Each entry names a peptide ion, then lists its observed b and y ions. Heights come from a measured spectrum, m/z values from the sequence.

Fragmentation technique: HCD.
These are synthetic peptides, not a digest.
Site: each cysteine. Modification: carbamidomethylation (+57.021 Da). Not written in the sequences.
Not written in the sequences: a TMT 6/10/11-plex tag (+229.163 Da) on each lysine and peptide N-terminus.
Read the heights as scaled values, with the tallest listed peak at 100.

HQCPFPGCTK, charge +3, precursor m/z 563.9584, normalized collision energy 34
mz:248.147 ab:4 [b2^2]
mz:319.181 ab:3 [y3^2]
mz:328.163 ab:63 [b3^2]
mz:367.229 ab:14 [b1]
mz:376.276 ab:13 [y1]
mz:376.689 ab:14 [b4^2]
mz:396.218 ab:47 [y5^2]
mz:450.223 ab:14 [b5^2]
mz:469.752 ab:2 [y6^2]
mz:477.323 ab:19 [y2]
mz:495.288 ab:19 [b2]
mz:518.278 ab:2 [y7^2]
mz:527.260 ab:1 [b7^2]
mz:637.354 ab:14 [y3]
mz:655.318 ab:43 [b3]
mz:694.376 ab:31 [y4]
mz:752.371 ab:2 [b4]
mz:791.428 ab:100 [y5]
mz:899.440 ab:22 [b5]
mz:938.497 ab:3 [y6]
mz:1035.549 ab:1 [y7]

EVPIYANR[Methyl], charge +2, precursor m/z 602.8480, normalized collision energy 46
mz:189.135 ab:43 [y1]
mz:303.178 ab:4 [y2]
mz:359.213 ab:100 [b1]
mz:374.215 ab:34 [y3]
mz:458.281 ab:66 [b2]
mz:537.278 ab:6 [y4]
mz:555.334 ab:17 [b3]
mz:650.362 ab:4 [y5]
mz:668.418 ab:29 [b4]
mz:747.415 ab:16 [y6]
mz:831.481 ab:7 [b5]
mz:846.483 ab:6 [y7]

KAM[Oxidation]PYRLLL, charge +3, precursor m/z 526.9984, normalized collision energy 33
mz:132.102 ab:21 [y1]
mz:245.186 ab:24 [y2]
mz:294.218 ab:51 [b1^2]
mz:329.736 ab:37 [b2^2]
mz:358.270 ab:28 [y3]
mz:387.747 ab:7 [y6^2]
mz:403.254 ab:100 [b3^2]
mz:461.265 ab:10 [y7^2]
mz:533.312 ab:13 [b5^2]
mz:611.363 ab:6 [b6^2]
mz:774.487 ab:59 [y6]
mz:921.523 ab:4 [y7]
mz:992.560 ab:6 [y8]

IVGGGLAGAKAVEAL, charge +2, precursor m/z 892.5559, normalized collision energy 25
mz:343.254 ab:36 [b1]
mz:442.323 ab:27 [b2]
mz:499.344 ab:8 [b3]
mz:556.366 ab:6 [b4]
mz:613.387 ab:6 [b5]
mz:641.916 ab:22 [b10^2]
mz:677.435 ab:27 [b11^2]
mz:721.432 ab:4 [y14^2]
mz:726.471 ab:17 [b6]
mz:726.969 ab:61 [b12^2]
mz:791.490 ab:100 [b13^2]
mz:797.508 ab:14 [b7]
mz:827.009 ab:79 [b14^2]
mz:854.530 ab:4 [b8]
mz:859.545 ab:5 [y6]
mz:925.567 ab:4 [b9]
mz:930.582 ab:3 [y7]
mz:987.604 ab:12 [y8]
mz:1058.641 ab:12 [y9]
mz:1228.746 ab:4 [y11]
mz:1342.789 ab:15 [y13]
mz:1441.858 ab:18 [y14]

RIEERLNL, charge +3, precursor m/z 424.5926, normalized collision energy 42
mz:132.102 ab:47 [y1]
mz:193.639 ab:76 [b1^2]
mz:246.145 ab:12 [y2]
mz:250.181 ab:9 [b2^2]
mz:314.703 ab:94 [b3^2]
mz:379.224 ab:100 [b4^2]
mz:386.271 ab:21 [b1]
mz:457.274 ab:26 [b5^2]
mz:513.817 ab:21 [b6^2]
mz:515.330 ab:15 [y4]
mz:628.398 ab:18 [b3]
mz:644.373 ab:24 [y5]
mz:757.441 ab:47 [b4]
mz:773.415 ab:44 [y6]
mz:886.499 ab:24 [y7]

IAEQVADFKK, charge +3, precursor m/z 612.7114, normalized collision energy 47
mz:343.254 ab:100 [b1]
mz:367.270 ab:3 [y2^2]
mz:376.276 ab:88 [y1]
mz:414.291 ab:64 [b2]
mz:440.805 ab:51 [y3^2]
mz:498.318 ab:5 [y4^2]
mz:533.837 ab:7 [y5^2]
mz:543.334 ab:72 [b3]
mz:583.371 ab:5 [y6^2]
mz:647.400 ab:3 [y7^2]
mz:671.393 ab:60 [b4]
mz:711.922 ab:3 [y8^2]
mz:733.534 ab:8 [y2]
mz:747.440 ab:5 [y9^2]
mz:770.461 ab:16 [b5]
mz:841.498 ab:16 [b6]
mz:880.602 ab:10 [y3]
mz:956.525 ab:25 [b7]
mz:995.629 ab:5 [y4]
mz:1066.666 ab:12 [y5]
mz:1103.593 ab:3 [b8]
mz:1165.734 ab:2 [y6]